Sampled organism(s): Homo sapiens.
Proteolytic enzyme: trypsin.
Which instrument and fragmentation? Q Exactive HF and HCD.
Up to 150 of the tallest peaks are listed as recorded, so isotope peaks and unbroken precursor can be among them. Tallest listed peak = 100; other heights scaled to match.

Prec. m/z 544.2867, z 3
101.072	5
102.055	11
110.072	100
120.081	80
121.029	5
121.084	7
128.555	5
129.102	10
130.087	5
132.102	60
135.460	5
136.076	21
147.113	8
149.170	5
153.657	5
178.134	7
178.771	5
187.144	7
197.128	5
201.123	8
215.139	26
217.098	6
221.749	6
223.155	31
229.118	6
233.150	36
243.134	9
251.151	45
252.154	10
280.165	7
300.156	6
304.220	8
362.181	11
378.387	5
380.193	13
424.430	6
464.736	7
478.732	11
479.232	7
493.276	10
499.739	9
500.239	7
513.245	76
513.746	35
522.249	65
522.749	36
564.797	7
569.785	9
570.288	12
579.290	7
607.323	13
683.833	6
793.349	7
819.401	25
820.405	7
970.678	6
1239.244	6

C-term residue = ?
Leucine or isoleucine (L/I)

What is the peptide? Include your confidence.
HLEINPDHSIIETL [99%]

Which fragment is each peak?
132.102 y_1
233.150 y_2
569.785 y_10++
251.151 b_2
380.193 b_3
493.276 b_4
607.323 b_5
819.401 b_7
478.732 b_8++
522.249 b_9++
215.139 y_2-H2O
362.181 b_3-H2O
513.245 b_9-H2O++
223.155 a_2
201.123 internal SI
243.134 internal LE
102.055 Imm-E
110.072 Imm-H
252.154 b_2 isotope
479.232 b_8++ isotope
513.746 b_9-H2O++ isotope
522.749 b_9++ isotope
570.288 y_10++ isotope
820.405 b_7 isotope